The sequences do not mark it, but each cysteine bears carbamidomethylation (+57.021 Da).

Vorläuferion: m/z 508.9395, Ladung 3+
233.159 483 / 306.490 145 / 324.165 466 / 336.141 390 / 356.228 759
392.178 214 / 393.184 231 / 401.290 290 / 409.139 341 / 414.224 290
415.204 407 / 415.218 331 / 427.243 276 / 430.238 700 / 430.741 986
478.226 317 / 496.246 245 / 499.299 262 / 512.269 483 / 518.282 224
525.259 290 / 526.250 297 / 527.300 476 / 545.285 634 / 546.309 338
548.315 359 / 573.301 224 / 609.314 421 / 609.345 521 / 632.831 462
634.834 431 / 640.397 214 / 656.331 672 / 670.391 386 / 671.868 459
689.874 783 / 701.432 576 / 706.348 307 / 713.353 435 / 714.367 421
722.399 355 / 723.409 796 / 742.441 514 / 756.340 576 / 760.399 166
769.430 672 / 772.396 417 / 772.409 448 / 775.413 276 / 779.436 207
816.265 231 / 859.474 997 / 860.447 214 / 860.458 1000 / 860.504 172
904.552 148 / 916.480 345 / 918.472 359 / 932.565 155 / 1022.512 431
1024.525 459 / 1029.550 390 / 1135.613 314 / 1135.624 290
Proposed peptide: FLEIYHLIYDAK
Certainty: 99%
Modified residues: none
Formula: C75H109N15O19
Monoisotopic mass: 1523.8024 Da
Error: -3.8 ppm
Cleavages seen: 7 of 11
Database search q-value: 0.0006
Stretches of unproven order: F1-L2, Y9-K12
Peak assignments:
430.238 y7²⁺
478.226 y4-H2O
496.246 y4
609.314 y5
632.831 y10²⁺
722.399 y6
859.474 y7
916.480 b7
1022.512 y8
1135.613 y9

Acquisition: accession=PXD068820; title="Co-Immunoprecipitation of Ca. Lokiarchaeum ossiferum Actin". The sample comes from Candidatus Lokiarchaeum ossiferum. Sample details: material: formaldehyde-crosslinked cell lysate; treatment: anti-Lokiactin antibody pull-down; extract: immunoprecipitation, on-bead digest. The peptides result from digestion with trypsin. Data were collected on timsTOF HT.